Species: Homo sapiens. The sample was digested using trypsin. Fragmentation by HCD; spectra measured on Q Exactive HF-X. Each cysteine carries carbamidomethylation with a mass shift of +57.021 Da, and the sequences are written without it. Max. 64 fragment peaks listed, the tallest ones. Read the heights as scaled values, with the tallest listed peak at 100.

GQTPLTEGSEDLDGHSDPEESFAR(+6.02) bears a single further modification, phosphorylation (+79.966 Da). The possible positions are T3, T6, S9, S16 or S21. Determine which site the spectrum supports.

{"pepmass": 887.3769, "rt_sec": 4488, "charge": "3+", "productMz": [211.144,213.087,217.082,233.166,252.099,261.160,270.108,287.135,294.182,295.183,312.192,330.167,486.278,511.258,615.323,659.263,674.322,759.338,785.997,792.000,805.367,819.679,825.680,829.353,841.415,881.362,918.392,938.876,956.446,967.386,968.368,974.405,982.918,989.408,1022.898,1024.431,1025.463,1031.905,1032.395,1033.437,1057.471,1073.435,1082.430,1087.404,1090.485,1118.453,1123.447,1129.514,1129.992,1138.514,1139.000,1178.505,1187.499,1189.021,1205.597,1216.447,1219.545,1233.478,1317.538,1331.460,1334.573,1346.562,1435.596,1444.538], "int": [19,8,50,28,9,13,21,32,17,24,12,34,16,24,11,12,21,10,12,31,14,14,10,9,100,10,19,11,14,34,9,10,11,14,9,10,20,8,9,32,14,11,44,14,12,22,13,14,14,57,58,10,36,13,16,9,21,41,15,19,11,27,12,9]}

The modification lies on S16, hence GQTPLTEGSEDLDGHS(+79.97)DPEESFAR(+6.02). The evidence from y_4 at 486.278, y_7 at 841.415 and y_8 at 956.446 fits S16 and not S21. The signal assigned to y_11++ at 659.263, y_9 at 1123.447 and y_11 at 1317.538 is compatible with S16 and not with S9. The modification must be on S16, not on T6, to fit y_17++ at 967.386, y_9 at 1123.447 and y_11 at 1317.538.

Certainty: near certain
What each peak is:
PL internal: 211.144
DP internal: 213.087
SE internal: 217.082
b_3-NH3: 270.108
b_3: 287.135
TPL-H2O internal: 294.182
TPL internal: 312.192
y_4: 486.278
y_5: 615.323
y_11++: 659.263
y_21+++: 792.000
y_22+++: 825.680
y_7: 841.415
y_17-H3PO4++: 918.392
y_16++: 938.876
y_8: 956.446
y_17++: 967.386
b_19-H3PO4++: 974.405
y_18-H3PO4++: 982.918
y_18-H2O++: 1022.898
y_9-H3PO4: 1025.463
y_18++: 1031.905
y_19-H3PO4++: 1033.437
y_19-H2O++: 1073.435
y_19++: 1082.430
y_9: 1123.447
y_21-H3PO4++: 1138.514
y_21-H2O++: 1178.505
y_21++: 1187.499
y_22-H3PO4++: 1189.021
y_11-H3PO4: 1219.545
y_11: 1317.538
y_12-H3PO4: 1334.573